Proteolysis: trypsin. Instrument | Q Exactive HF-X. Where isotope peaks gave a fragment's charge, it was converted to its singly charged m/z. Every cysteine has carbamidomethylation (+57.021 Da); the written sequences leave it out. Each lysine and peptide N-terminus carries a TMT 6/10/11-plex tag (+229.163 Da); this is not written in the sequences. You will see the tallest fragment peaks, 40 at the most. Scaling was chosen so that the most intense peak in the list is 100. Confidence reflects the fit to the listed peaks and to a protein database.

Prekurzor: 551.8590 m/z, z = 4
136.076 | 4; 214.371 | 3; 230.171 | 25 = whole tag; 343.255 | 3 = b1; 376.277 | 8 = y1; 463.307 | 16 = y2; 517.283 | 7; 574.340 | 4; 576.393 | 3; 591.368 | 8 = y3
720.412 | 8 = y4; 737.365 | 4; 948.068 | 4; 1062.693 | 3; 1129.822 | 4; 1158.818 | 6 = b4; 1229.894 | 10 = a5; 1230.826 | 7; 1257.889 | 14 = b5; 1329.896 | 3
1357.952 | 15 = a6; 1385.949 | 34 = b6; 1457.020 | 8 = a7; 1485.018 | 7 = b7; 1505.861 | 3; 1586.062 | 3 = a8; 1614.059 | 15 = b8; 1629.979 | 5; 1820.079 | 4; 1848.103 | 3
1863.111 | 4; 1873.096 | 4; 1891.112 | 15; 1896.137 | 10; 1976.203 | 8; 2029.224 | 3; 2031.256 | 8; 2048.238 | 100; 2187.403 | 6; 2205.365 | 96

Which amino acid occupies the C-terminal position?
K, that is, lysine.

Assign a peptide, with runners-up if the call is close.
IKKTVQVEQSK
Estimated confidence: very high, 99%
Not ruled out: nothing close

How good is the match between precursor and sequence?
-0.3 ppm, based on a calculated m/z of 551.8592.

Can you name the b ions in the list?
b1, b4, b5, b6, b7 and b8.

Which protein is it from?
Septin-7 (SEPTIN7, Q16181), residues 87 to 97.

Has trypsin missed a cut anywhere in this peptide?
Cleavage did not occur after K2 and K3; the total is 2.